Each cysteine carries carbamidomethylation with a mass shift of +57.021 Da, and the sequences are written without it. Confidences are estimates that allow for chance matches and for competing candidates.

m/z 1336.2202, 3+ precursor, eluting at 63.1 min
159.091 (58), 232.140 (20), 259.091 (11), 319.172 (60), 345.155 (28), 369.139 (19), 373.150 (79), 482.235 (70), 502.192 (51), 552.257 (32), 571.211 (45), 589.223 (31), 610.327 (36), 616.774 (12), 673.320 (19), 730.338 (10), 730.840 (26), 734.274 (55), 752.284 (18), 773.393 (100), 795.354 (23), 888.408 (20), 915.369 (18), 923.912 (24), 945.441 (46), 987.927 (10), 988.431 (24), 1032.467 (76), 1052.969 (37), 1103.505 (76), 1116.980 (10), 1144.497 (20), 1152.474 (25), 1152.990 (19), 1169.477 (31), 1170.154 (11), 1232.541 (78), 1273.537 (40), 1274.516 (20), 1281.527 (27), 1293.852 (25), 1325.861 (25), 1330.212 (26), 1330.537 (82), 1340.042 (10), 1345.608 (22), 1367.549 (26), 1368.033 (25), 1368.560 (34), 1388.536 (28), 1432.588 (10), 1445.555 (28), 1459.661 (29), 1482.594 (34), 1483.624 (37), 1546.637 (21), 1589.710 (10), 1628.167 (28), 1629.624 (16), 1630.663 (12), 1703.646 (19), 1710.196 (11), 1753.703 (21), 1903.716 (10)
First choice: (+42.01)-SGWESYYKTEGDEEAEEEQEENLEASGDYKYSGR, 0.99
Modifications: acetylation on the N-terminus
Chemical formula: C170H240N42O71
Backbone bonds with an ion: 26 of 33
Protein match: X-ray repair cross-complementing protein 6 (XRCC6, P12956)
Precursor neutral mass: 4005.639 Da
Order taken from the database: S1-W3, E18-E21, G33-R34
Peak labels: 232.140 y_2; 319.172 y_3; 482.235 y_4; 610.327 y_5; 773.393 y_6; 888.408 y_7; 945.441 y_8; 1032.467 y_9; 1103.505 y_10; 552.257 y_10^2; 1232.541 y_11; 616.774 y_11^2; 1345.608 y_12; 673.320 y_12^2; 1459.661 y_13; 730.338 y_13^2; 987.927 y_17^2; 1116.980 y_19^2; 1152.474 y_20^2; 1281.527 y_22^2; 1367.549 y_24^2; 1482.594 y_26^2; 1546.637 y_27^2; 1628.167 y_28^2; 373.150 b_3; 502.192 b_4; 589.223 b_5; 752.284 b_6; 915.369 b_7; 1144.497 b_9; 1273.537 b_10; 1330.537 b_11; 1445.555 b_12; 1703.646 b_14; 1903.716 b_16; 1274.516 b_21^2; 571.211 b_5-H2O; 734.274 b_6-H2O; 345.155 a_3; 1330.212 precursor-H2O^3; 259.091 int EE; 159.091 W immonium

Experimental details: Species of origin: Homo sapiens. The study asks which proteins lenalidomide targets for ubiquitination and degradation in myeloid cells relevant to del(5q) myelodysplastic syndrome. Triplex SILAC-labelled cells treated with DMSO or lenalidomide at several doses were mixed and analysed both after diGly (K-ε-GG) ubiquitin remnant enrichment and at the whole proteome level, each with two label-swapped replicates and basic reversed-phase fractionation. Sample conditions: extract: whole proteome; method: triplex SILAC (light/medium/heavy), basic reversed-phase fractionation, Q Exactive; silac mix: light lenalidomide 1 uM, medium lenalidomide 10 uM, heavy DMSO; fraction: 10. Protease for the digest: trypsin. The peptide ions were fragmented by HCD.